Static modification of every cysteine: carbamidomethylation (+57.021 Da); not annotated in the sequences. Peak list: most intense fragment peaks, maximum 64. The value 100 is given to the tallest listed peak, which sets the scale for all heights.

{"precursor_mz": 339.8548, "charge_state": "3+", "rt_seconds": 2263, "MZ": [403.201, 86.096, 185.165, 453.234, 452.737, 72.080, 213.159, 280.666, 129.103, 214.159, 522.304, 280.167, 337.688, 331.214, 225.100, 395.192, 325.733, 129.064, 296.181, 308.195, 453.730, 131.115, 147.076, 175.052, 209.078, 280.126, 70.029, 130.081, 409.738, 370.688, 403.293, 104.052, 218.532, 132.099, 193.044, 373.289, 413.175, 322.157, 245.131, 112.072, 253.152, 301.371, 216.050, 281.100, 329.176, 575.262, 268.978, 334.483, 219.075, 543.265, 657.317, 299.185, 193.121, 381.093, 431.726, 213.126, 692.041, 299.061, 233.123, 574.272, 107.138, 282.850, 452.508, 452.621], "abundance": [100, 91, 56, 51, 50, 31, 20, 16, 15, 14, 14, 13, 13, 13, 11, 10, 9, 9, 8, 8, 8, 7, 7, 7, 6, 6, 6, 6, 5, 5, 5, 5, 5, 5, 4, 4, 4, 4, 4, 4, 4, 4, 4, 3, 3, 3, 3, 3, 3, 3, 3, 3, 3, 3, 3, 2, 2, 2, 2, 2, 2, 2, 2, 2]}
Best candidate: LVMDLDRR, probability 90%
Molecular formula: C42H76N14O13S
Explained intensity: 54%
Observed mass: 1016.543 Da
Assignments: {"72.080": "V immonium", "86.096": "L/I immonium", "104.052": "M immonium", "185.165": "a2", "213.159": "b2", "280.167": "y4(2+)", "331.214": "y2", "337.688": "y5(2+)", "403.201": "y6(2+)", "452.737": "y7(2+)"}

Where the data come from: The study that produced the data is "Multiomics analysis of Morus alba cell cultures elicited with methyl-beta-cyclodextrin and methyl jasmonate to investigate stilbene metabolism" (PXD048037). Sample from Morus alba. Sample conditions: material: suspension culture cells; extract: total protein, phenol extraction, tryptic digest. The peptides result from digestion with trypsin. Spectra were acquired by CID fragmentation; the instrument was 6550 iFunnel Q-TOF LC/MS.